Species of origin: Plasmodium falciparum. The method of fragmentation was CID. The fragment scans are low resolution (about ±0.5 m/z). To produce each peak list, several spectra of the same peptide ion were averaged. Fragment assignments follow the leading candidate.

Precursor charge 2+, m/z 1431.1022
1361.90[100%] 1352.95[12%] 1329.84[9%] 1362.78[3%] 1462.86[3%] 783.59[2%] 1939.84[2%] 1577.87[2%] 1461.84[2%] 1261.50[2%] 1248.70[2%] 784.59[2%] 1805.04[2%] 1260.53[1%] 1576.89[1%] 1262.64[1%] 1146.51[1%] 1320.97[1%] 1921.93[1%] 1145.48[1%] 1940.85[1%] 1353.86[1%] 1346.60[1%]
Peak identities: 1145.48 (b9-H3PO4), 1260.53 (b10-H3PO4)
Candidates:
#1 [Acetyl]-S[Phospho]DHEM[Oxidation]YDNIDAGASQTYPVQAGAIK[Acetyl], very low
#2 [Acetyl]-SDHEM[Oxidation]YDNIDAGAS[Phospho]QTYPVQAGAIK[Acetyl], very low
#3 [Acetyl]-SDHEM[Oxidation]YDNIDAGASQT[Phospho]YPVQAGAIK[Acetyl], very low
The site of the modification is ambiguous.